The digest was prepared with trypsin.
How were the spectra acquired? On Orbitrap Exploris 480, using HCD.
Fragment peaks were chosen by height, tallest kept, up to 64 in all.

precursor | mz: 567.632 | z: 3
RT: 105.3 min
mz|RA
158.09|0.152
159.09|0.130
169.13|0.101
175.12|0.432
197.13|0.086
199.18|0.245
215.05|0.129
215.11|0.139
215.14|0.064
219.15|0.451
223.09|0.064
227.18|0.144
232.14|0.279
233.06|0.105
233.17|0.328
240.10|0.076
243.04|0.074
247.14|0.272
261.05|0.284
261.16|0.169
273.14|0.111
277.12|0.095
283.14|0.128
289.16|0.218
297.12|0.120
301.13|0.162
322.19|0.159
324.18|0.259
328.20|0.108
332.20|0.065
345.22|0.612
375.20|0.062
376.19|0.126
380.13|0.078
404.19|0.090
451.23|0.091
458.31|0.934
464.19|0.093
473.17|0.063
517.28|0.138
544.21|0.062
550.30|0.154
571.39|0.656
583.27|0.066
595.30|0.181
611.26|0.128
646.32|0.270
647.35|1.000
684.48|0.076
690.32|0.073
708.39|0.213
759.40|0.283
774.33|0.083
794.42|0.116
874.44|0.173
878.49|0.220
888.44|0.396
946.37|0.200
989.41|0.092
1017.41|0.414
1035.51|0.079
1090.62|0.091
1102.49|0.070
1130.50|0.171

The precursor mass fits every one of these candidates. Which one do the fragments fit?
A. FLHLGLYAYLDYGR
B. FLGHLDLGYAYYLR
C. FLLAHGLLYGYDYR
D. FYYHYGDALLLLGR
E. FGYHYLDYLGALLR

D; FYYHYGDALLLLGR. Matched b and y ions by option: 3 for A, 2 for B, 2 for C, 12 for D and 1 for E.

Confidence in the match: almost certain
Fragment matches: 158.09 -> y1-NH3, 175.12 -> y1, 215.11 -> y2-NH3, 232.14 -> y2, 283.14 -> a2, 328.20 -> y3-NH3, 345.22 -> y3, 458.31 -> y4, 464.19 -> internal YYH, 571.39 -> y5, 583.27 -> a4, 611.26 -> b4, 684.48 -> y6, 774.33 -> b5, 946.37 -> b7, 989.41 -> a8, 1017.41 -> b8, 1090.62 -> y10, 1102.49 -> a9, 1130.50 -> b9
Apparently also in the isolation window: VFEIEIDGGR [z=2] - 247.14 -> b2, 289.16 -> y3, 376.19 -> b3, 404.19 -> y4, 517.28 -> y5, 646.32 -> y6, 759.40 -> y7, 888.44 -> y8, 1035.51 -> y9